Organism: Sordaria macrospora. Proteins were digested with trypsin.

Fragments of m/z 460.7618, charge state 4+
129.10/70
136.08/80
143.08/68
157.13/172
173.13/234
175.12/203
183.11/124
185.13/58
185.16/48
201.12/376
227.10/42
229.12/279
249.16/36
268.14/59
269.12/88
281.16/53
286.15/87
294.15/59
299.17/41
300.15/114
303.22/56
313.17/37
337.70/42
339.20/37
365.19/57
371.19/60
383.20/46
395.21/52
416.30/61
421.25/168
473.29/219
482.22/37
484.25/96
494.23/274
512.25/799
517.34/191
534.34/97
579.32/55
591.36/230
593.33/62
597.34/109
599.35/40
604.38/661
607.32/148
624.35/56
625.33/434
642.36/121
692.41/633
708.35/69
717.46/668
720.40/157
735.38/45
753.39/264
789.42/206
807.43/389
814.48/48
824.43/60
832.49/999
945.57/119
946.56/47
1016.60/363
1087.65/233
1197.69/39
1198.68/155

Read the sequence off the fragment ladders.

The precursor is at m/z 460.7618, its charge is 4+, and its neutral mass is 1839.018 Da.

Stepping through the y ions from the C-terminus, beginning from water plus a proton (19.018):
y1 175.12: +156.10 = R
y2 303.22: +128.10 = K
y3 416.30: +113.08 = L/I
y4 517.34: +101.04 = T
y5 604.38: +87.04 = S
y6 717.46: +113.08 = L/I
y7 832.49: +115.03 = D
y8 945.57: +113.08 = L/I
y9 1016.60: +71.03 = A
y10 1087.65: +71.05 = A
From the last y ion to the whole peptide (MH+): 752.38 = a gap, not read here

b series | from N-terminus | start H+ (1.007):
b2 286.15: +285.14 = a gap that may be E + R, or V + W (this step gives no order)
b3 383.20: +97.05 = P
b4 512.25: +129.05 = E
b5 625.33: +113.08 = L/I
b6 753.39: +128.06 = Q
b7 824.43: +71.04 = A

These steps get as far as <285.14>PELQAALDLSTLKR, leaving the gaps open. Any L could be I.

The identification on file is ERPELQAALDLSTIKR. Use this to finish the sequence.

285.14: ER, 285.144 by calculation
Whole peptide: calculated 1839.021 Da, measured 1839.018.

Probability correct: 99%
Annotated peaks: {"175.12": "y1", "303.22": "y2", "416.30": "y3", "517.34": "y4", "604.38": "y5", "717.46": "y6", "832.49": "y7", "945.57": "y8", "473.29": "y8^2", "1016.60": "y9", "1087.65": "y10", "286.15": "b2", "383.20": "b3", "512.25": "b4", "625.33": "b5", "313.17": "b5^2", "753.39": "b6", "824.43": "b7", "814.48": "y7-H2O", "1197.69": "y11-H2O", "1198.68": "y11-NH3", "599.35": "y11-H2O^2", "268.14": "b2-H2O", "269.12": "b2-NH3", "365.19": "b3-H2O", "494.23": "b4-H2O", "607.32": "b5-H2O", "735.38": "b6-H2O", "484.25": "a4", "597.34": "a5", "143.08": "internal AA", "157.13": "internal AL-CO", "173.13": "internal LS-CO", "183.11": "internal LS-H2O", "185.13": "internal AL", "201.12": "internal LS", "227.10": "internal PE", "229.12": "internal LD", "300.15": "internal ALD", "371.19": "internal ELQ"}